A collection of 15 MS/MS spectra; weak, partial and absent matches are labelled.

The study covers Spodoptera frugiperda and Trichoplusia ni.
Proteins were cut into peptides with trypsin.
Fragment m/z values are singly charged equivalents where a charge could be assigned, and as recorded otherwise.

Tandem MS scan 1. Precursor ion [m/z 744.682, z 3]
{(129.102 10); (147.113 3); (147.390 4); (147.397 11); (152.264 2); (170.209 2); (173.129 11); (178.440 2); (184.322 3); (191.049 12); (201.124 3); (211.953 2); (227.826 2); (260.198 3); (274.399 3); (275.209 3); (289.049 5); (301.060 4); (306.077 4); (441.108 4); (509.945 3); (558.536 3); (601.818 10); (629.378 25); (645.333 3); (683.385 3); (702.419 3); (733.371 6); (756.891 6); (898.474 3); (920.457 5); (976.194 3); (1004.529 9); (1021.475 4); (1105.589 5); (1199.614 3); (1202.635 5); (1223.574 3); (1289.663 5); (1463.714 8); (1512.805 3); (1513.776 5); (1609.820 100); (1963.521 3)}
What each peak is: no assignments
Shortlist: no peptide assigned

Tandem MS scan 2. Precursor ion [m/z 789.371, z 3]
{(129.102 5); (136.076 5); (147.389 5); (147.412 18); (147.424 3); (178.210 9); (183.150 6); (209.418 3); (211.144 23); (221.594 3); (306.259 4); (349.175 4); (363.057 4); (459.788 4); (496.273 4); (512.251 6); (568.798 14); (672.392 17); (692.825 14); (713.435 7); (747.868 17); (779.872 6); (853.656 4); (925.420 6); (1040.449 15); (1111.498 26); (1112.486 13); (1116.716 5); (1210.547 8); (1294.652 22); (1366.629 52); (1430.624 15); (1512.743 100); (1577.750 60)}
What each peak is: no assignments
Shortlist: unidentified

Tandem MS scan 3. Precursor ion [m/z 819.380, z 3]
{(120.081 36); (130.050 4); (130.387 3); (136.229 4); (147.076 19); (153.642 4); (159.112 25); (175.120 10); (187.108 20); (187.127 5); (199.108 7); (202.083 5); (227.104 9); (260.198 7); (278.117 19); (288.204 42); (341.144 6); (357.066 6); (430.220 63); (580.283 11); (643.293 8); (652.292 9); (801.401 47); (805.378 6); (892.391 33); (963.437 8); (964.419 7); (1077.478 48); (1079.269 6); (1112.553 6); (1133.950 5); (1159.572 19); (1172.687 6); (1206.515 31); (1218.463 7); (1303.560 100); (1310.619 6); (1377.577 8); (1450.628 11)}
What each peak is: no assignments
Shortlist: not identified

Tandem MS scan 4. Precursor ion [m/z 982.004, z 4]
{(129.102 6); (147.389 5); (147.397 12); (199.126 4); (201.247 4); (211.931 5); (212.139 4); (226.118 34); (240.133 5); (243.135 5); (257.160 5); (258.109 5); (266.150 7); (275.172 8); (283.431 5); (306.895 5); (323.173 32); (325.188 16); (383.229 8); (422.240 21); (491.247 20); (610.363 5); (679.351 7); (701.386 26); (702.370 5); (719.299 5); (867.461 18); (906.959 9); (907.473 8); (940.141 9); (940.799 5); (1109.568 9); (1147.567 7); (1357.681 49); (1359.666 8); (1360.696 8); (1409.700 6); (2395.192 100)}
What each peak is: y1-H2O (129.102), int(PQ) (226.118), b2 (243.135), y2-H2O (257.160), int(QE) (258.109), y2 (275.172), int(PPQ) (323.173), int(PQV) (325.188), int(PSVV) (383.229), int(PPQV) (422.240), y4 (491.247), y12²⁺ (679.351), y6 (701.386), y16²⁺ (906.959), b10 (1109.568), y10 (1147.567), y12 (1357.681), y21 (2395.192)
Shortlist: {"IEPSVVNIQEPPQVPQVEEPTEKPISETEPITDQK": "90%"}
Formula: C172H278N42O62

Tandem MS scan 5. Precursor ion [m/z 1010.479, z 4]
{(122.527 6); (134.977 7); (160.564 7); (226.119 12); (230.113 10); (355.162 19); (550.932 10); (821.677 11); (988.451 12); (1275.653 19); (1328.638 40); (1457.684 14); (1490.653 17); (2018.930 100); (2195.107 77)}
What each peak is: int(PQ) (226.119), b2 (230.113), int(EPQ) (355.162), y8-NH3 (988.451), y11 (1328.638), y12 (1457.684), b13 (1490.653), y19 (2195.107)
Shortlist: {"TQNSANKPDFEEEPQEPETVLVVEPPERIEDEESK": "60%"}

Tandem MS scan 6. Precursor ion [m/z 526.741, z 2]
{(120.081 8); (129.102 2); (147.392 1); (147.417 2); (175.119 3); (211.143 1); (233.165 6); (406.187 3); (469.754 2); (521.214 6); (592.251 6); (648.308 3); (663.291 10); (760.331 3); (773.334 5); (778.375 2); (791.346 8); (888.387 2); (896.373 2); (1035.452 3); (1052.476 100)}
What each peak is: no assignments
Shortlist: none found

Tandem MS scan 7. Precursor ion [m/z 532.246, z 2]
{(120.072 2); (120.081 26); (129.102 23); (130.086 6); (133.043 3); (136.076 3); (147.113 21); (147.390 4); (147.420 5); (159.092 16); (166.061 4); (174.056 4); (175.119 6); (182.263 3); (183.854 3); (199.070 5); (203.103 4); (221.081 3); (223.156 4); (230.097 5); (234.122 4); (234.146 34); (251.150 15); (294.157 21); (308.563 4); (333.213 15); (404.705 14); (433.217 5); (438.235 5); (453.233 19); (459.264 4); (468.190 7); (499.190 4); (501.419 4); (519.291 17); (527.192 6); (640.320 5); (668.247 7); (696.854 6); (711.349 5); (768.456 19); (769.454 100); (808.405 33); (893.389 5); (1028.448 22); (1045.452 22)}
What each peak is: no assignments
Shortlist: none found

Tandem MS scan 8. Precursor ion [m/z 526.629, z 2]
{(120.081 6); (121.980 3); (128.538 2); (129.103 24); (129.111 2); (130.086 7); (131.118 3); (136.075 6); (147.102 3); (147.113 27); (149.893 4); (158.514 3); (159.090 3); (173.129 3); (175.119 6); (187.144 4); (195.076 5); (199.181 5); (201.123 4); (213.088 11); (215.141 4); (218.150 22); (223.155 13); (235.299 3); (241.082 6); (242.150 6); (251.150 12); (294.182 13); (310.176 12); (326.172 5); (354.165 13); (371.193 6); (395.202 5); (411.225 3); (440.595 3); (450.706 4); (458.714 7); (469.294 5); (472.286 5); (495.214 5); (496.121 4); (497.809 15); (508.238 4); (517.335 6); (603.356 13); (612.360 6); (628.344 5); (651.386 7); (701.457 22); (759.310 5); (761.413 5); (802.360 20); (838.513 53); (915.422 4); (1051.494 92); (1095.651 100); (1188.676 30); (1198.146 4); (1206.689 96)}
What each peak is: no assignments
Shortlist: no confident match

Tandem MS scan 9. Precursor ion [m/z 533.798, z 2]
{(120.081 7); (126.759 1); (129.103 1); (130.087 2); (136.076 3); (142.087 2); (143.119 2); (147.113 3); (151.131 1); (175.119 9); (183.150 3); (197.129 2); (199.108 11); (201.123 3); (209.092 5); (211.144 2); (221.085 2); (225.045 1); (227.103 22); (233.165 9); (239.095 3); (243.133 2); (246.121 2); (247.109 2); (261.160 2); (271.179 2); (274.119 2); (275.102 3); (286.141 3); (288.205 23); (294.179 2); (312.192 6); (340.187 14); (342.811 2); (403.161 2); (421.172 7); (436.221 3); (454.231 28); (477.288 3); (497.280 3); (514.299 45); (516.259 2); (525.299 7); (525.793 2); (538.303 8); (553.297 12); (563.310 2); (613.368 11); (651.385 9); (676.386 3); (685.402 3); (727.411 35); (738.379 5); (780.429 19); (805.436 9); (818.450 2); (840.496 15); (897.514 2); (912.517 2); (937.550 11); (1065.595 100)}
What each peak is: no assignments
Shortlist: no confident match

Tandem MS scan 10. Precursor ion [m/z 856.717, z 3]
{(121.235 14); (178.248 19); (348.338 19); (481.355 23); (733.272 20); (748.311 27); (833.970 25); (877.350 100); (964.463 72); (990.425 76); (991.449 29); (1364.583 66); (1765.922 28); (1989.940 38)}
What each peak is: int(PEDEFD) (733.272), b6 (748.311), b7 (877.350), b8 (990.425), y11 (1364.583)
Shortlist: {"DHAYNFEIITPEDEFDLEENK": "60%"}

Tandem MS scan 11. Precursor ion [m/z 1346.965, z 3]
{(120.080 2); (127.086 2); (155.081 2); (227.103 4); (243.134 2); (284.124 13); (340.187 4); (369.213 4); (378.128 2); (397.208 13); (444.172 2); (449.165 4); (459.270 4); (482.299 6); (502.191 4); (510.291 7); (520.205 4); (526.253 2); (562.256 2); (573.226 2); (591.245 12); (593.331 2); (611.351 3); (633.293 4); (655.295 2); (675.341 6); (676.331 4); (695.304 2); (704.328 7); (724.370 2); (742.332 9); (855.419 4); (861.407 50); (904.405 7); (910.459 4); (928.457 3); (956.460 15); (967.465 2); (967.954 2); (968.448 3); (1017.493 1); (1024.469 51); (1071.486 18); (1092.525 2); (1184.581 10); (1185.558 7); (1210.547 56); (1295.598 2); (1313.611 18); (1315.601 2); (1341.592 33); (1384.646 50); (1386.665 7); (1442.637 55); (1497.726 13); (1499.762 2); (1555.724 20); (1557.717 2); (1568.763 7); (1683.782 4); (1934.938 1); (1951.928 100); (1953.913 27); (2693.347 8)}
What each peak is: no assignments
Shortlist: no confident match

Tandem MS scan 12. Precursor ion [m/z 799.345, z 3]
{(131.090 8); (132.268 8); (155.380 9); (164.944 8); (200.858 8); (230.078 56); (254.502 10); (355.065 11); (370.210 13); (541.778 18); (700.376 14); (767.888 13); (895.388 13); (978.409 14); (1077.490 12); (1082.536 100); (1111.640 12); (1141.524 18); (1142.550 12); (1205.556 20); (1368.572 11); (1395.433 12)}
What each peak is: no assignments
Shortlist: not identified

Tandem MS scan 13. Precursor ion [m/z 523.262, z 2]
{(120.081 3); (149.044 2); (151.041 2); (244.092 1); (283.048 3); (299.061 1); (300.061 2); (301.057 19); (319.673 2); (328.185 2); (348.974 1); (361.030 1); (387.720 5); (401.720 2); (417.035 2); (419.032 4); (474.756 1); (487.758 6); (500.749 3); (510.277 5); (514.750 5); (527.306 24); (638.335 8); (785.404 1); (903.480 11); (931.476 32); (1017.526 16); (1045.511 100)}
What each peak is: no assignments
Shortlist: no reliable match

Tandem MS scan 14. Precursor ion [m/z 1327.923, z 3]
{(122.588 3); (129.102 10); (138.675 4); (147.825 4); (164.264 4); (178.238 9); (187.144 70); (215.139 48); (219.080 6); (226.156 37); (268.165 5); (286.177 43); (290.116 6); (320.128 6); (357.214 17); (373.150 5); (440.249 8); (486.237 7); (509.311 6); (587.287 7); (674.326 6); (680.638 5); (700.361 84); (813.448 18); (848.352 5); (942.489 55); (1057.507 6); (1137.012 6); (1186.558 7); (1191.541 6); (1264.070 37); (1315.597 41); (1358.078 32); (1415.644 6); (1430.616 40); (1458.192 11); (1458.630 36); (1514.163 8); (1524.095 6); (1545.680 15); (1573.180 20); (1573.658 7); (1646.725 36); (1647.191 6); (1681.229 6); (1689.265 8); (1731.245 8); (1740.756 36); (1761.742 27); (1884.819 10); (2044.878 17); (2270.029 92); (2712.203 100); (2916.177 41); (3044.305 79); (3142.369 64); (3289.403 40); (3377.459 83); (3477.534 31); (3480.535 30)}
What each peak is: a2 (187.144), b2 (215.139), int(AM[+15.9949]) (219.080), int(PK) (226.156), b3-H2O (268.165), b3 (286.177), int(AAM[+15.9949]) (290.116), int(AM[+15.9949]T) (320.128), b4 (357.214), b5-CH4SO (440.249), b5-H2O (486.237), int(PKPSV) (509.311), b6-H2O (587.287), b7-H2O (674.326), y6 (700.361), y7 (813.448), y8 (942.489), y9 (1057.507), y10 (1186.558), y21-NH3²⁺ (1191.541), y23²⁺ (1264.070), y11 (1315.597), y12 (1430.616), b32-H2O²⁺ (1681.229), y32-NH3²⁺ (1731.245), y15 (1761.742), y18 (2044.878), y20 (2270.029), y28 (3044.305), y31 (3377.459)
Shortlist: {"TLAAM[+15.9949]TSFVESDGEGAEPKPSVSEDDEEDELPARDEL": "90%"}
Formula: C165H257N41O71S

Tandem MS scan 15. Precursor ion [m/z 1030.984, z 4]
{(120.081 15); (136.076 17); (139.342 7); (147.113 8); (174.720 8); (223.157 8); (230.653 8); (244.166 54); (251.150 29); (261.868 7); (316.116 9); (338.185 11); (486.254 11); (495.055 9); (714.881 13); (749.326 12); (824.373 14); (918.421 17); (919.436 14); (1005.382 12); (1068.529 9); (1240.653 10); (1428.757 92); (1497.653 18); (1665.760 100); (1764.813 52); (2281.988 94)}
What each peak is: F immonium (120.081), Y immonium (136.076), y1 (147.113), a2 (223.157), y2 (244.166), b2 (251.150), int(AED) (316.116), b3 (338.185), y13²⁺ (714.881), b14²⁺ (749.326), b16-H2O²⁺ (824.373), b18²⁺ (918.421), y13 (1428.757), b14 (1497.653), b16 (1665.760), b17 (1764.813), b22 (2281.988)
Shortlist: {"IHSSGTPSRNDEESPAVAEDSDYFTPEDTNTTILTVPK": "90%"}
Formula: C175H270N46O69